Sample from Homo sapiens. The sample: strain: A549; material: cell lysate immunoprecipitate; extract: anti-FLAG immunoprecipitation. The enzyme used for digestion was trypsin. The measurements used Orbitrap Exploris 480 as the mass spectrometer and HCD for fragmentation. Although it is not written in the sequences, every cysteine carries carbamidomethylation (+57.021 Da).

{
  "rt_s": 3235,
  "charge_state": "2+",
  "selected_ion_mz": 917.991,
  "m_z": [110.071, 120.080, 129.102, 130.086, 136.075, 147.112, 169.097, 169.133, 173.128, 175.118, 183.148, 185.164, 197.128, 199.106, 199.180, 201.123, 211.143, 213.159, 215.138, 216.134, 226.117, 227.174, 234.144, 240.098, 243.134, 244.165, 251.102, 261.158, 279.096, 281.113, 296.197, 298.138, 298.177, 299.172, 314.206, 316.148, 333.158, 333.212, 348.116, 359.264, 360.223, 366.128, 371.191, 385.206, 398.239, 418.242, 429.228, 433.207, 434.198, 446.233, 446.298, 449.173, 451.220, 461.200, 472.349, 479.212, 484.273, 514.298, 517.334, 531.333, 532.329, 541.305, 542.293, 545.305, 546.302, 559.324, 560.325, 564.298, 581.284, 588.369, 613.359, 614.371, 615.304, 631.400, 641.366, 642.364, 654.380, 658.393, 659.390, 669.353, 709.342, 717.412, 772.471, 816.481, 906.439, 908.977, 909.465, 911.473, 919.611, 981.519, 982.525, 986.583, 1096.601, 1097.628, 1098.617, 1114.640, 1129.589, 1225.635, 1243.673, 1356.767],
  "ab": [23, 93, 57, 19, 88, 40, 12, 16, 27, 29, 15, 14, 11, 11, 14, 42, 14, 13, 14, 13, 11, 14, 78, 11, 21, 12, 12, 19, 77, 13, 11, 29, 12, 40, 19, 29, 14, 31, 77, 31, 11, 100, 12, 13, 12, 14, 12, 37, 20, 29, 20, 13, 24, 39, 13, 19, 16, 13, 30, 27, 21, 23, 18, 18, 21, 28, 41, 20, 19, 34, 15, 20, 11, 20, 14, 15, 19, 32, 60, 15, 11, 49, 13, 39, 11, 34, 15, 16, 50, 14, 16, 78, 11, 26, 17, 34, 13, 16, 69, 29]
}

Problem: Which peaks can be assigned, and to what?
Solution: y1 +K at 147.112 | y2 +S at 234.144 | y3 +V at 333.212 | y4 +L at 446.298 | y5 +A at 517.334 | y6 +A at 588.369 | y7 +E at 717.412 | y8 +V at 816.481 | y10 +GL at 986.583 | y11 +Q at 1114.640 | y12 +E at 1243.673 | y13 +L at 1356.767 | b2 +YD at 279.096 | b3 +S at 366.128 | b4 +L at 479.212 | y1-18 at 129.102 | y1-17 at 130.086 | y2-18 at 216.134 | b3-18 at 348.116 | b4-18 at 461.200 | a2 at 251.102 | a4 at 451.220 | p-18^2 at 908.977 | internal SLL-18 at 296.197 | internal DSL-18 at 298.138 | internal QGL at 299.172 | internal SLL at 314.206 | internal DSL at 316.148 | internal LEQ at 371.191 | internal EAAL at 385.206 | internal QGLV at 398.239 | internal LLEQ at 484.273 | immonium Y at 136.075

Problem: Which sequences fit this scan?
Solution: YDSLLEQGLVEAALVSK - 0.99

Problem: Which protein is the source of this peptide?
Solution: Histone-lysine N-methyltransferase NSD2 (NSD2, O96028), residues 175 to 191.

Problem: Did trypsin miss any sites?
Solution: Count: 0.

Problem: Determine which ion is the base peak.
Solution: m/z 366.128 is labelled b3, which refers to the first 3 residues (YDS), charge 1+.

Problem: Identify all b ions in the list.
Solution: b2, b3 and b4.